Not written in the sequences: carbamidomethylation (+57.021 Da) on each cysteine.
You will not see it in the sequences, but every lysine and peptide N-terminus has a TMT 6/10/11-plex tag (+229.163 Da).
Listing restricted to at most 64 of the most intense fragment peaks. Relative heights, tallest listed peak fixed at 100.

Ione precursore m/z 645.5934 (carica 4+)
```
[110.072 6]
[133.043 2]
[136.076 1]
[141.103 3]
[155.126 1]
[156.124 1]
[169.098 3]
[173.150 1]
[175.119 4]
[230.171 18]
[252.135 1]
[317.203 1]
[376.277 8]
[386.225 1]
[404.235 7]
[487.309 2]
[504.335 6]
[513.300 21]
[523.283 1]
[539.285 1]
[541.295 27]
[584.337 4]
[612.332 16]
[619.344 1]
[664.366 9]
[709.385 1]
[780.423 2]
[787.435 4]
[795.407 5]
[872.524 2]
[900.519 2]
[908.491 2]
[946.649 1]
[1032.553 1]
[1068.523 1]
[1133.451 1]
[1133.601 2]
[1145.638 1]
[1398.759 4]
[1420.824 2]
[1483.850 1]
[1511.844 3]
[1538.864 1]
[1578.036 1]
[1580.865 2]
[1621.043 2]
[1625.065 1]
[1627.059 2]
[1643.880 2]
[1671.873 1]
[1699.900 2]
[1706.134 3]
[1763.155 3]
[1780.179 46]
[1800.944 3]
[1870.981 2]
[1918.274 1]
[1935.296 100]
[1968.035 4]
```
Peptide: SSHAPATCKLCLMCQK
P(correct): 0.99
Elemental formula: C100[13C]12H190N27[15N]3O30S4
Calculated mass: 2578.3461 Da
Backbone bonds with an ion: 14 of 15
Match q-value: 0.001
Residues whose order the peaks leave open: T7-C8
Peak annotations: 110.072 H immonium | 133.043 C(cam) immonium | 230.171 tag ion | 317.203 b1 | 376.277 y1 | 386.225 b2-H2O | 404.235 b2 | 487.309 y2-NH3 | 504.335 y2 | 513.300 a3 | 523.283 b3-H2O | 541.295 b3 | 584.337 a4 | 612.332 b4 | 619.344 int. TCK | 664.366 y3 | 709.385 b5 | 780.423 b6 | 787.435 int. PATCK | 795.407 y4 | 900.519 int. PATCKL | 908.491 y5 | 1068.523 y6 | 1398.759 b9 | 1483.850 a10 | 1511.844 b10 | 1538.864 y8 | 1643.880 a11 | 1671.873 b11 | 1870.981 y11 | 1968.035 y12

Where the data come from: Sample source (organism): Homo sapiens. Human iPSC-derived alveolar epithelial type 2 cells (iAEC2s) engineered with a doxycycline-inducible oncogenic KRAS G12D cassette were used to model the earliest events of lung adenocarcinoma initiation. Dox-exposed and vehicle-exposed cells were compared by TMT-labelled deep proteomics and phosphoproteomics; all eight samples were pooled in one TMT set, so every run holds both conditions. Recorded for this sample: strain: iPSC line with NKX2-1 GFP and SFTPC tdTomato reporters; material: iPSC-derived alveolar epithelial type 2 cells; genotype: doxycycline-inducible KRAS G12D in AAVS1; extract: whole proteome; tmt mix: doxycycline vs vehicle. Peptides were generated by digestion with trypsin. MS instrument: Q Exactive HF-X. Charge deconvolution was applied to those fragments whose charge was readable.